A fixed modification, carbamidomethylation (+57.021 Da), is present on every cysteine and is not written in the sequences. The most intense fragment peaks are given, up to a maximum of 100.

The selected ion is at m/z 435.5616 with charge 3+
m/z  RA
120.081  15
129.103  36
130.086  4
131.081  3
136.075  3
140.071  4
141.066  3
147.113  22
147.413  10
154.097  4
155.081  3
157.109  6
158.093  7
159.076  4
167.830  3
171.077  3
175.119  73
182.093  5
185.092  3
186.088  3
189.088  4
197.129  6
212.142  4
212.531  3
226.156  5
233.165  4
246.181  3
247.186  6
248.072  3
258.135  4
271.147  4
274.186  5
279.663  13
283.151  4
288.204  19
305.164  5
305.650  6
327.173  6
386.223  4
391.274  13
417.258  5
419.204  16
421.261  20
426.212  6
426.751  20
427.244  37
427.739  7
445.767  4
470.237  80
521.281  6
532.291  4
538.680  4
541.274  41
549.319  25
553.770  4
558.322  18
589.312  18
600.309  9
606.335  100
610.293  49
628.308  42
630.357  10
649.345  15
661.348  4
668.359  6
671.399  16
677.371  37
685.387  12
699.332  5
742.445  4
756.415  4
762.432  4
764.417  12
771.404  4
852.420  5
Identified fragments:
y1+ +R: 175.12
y2+ +L: 288.20
y4+ +NF: 549.32
y5+ +G: 606.34
y6+ +A: 677.37
y7+ +S: 764.42
b4+: 470.24
b5+ +A: 541.27
b6+ +S: 628.31
b7+ +A: 699.33
y1-H2O+: 157.11
y1-NH3+: 158.09
y3-H2O+: 417.26
y4-NH3+: 532.29
y5-NH3+: 589.31
b6-H2O+: 610.29
b6-H2O++: 305.65
a6+: 600.31
int. AS-CO: 131.08
int. AS-H2O: 141.07
int. AS: 159.08
imm. F: 120.08
Top candidate: RPTDASAGNFLR (confident)
Modified residues: none
Formula: C55H89N19O18
Precursor error: -0.2 ppm
Explained intensity: 57%
Protein match: LOW QUALITY PROTEIN: myosin-I heavy chain-like (LOC113506694, A0A7E5WYR6)
Taxon: Trichoplusia ni
Measured neutral mass: 1303.663 Da
Stretches of unproven order: R1-D4, N9-F10

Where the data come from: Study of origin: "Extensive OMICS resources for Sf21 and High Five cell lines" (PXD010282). The study covers Spodoptera frugiperda and Trichoplusia ni. The digestion used trypsin. Multiply charged fragments may be listed at their singly charged m/z, since the data were charge-deconvoluted.